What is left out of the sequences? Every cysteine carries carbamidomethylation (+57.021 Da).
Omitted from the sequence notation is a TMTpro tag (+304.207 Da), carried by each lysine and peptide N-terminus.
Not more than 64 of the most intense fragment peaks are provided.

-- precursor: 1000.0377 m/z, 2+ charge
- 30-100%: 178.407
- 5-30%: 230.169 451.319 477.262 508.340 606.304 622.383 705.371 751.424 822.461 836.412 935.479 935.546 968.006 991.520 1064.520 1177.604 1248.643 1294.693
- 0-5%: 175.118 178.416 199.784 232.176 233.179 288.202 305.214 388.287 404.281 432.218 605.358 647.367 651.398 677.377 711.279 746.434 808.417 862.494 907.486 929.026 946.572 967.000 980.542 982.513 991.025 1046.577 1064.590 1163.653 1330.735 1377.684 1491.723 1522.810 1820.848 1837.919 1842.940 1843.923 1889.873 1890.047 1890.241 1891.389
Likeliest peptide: GDEVMVELAENGK - 99%
Modifications: only the fixed ones; Chemical formula: C73[13C]14H145N17[15N]4O29S; Precursor mass error: +1.0 ppm; Share of listed intensity explained: 48%; Protein: Myosin-10 (MYH10, P35580); Residues: 55-67; Protein's organism: Homo sapiens; Observed mass: 1998.061 Da
Peak annotations: 305.214 [tag ion], 451.319 [y1], 477.262 [b2], 508.340 [y2], 605.358 [y3-NH3], 606.304 [b3], 622.383 [y3], 677.377 [a4], 705.371 [b4], 751.424 [y4], 808.417 [a5], 822.461 [y5], 836.412 [b5], 907.486 [a6], 935.479 [b6], 935.546 [y6], 991.025 [p-H2O^2], 991.520 [p-NH3^2], 1046.577 [y7-H2O], 1064.520 [b7], 1064.590 [y7], 1163.653 [y8], 1177.604 [b8], 1248.643 [b9], 1294.693 [y9], 1377.684 [b10], 1491.723 [b11], 1522.810 [y11]

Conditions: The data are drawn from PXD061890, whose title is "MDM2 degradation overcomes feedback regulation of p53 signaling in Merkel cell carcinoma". This one is from Homo sapiens. Digestion enzyme: trypsin. Instrument: Orbitrap Fusion Lumos (fragmentation by HCD).